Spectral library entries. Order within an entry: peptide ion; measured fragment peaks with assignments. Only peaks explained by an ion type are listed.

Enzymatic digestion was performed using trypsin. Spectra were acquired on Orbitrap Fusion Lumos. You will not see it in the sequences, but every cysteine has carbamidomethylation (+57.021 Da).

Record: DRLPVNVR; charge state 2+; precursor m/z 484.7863
<pre>
158.09 = 2 <y1-NH3+>
175.12 = 8 <y1+>
255.11 = 7 <b2-NH3+>
272.13 = 3 <b2+>
292.68 = 2 <y5++>
385.22 = 2 <b3+>
475.78 = 2 <p-H2O++>
581.34 = 2 <b5+>
584.35 = 12 <y5+>
695.38 = 5 <b6+>
697.44 = 7 <y6+>
766.46 = 4 <a7+>
794.46 = 2 <b7+>
836.51 = 2 <y7-NH3+>
853.54 = 27 <y7+>
968.56 = 100 <p+>
</pre>
Match confidence: 0.99